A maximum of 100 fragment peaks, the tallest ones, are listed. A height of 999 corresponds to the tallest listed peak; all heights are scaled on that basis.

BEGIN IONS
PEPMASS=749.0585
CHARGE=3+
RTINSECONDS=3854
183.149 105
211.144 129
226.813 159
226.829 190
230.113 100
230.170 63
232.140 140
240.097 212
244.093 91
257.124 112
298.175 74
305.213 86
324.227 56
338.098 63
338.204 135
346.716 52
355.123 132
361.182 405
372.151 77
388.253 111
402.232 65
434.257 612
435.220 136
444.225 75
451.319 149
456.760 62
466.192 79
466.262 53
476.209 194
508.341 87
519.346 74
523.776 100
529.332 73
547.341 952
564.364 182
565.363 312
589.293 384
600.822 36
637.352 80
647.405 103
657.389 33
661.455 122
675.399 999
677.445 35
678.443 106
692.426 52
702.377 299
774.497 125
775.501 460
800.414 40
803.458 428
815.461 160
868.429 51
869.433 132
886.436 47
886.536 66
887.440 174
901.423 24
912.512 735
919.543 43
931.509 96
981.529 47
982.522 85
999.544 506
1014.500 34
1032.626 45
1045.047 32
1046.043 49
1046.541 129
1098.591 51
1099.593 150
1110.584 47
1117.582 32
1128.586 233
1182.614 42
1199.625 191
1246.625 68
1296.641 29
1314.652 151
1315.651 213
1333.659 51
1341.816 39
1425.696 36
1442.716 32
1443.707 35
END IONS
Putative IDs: {"(+304.21)-ELQQQDAESPLIIDEGR": 0.99}
PTMs: a TMTpro tag on the N-terminus | Formula: C89[13C]7H158N24[15N]2O35 | Calculated monoisotopic mass: 2244.1558 Da | Error: -1.0 ppm | Bonds covered: 15 of 16 | Residues whose order the peaks leave open: G16-R17
Peak assignments:
| m/z | ion |
|---|---|
| 232.140 | y2 |
| 361.182 | y3 |
| 476.209 | y4 |
| 589.293 | y5 |
| 702.377 | y6 |
| 815.461 | y7 |
| 912.512 | y8 |
| 456.760 | y8++ |
| 999.544 | y9 |
| 1128.586 | y10 |
| 1199.625 | y11 |
| 1314.652 | y12 |
| 1442.716 | y13 |
| 434.257 | b1 |
| 547.341 | b2 |
| 675.399 | b3 |
| 803.458 | b4 |
| 931.509 | b5 |
| 1046.541 | b6 |
| 1117.582 | b7 |
| 1246.625 | b8 |
| 1333.659 | b9 |
| 981.529 | y9-H2O |
| 982.522 | y9-NH3 |
| 1110.584 | y10-H2O |
| 1296.641 | y12-H2O |
| 529.332 | b2-H2O |
| 657.389 | b3-H2O |
| 1315.651 | b9-H2O |
| 519.346 | a2 |
| 647.405 | a3 |
| 183.149 | internal PL-CO |
| 211.144 | internal PL |
| 244.093 | internal QD |
| 257.124 | internal QQ |
| 298.175 | internal SPL |
| 324.227 | internal PLI |
| 372.151 | internal QQD |
| 305.213 | tag ion |
| 1443.707 | y13 isotope |

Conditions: The digestion used trypsin. MS/MS acquired on Orbitrap Fusion Lumos.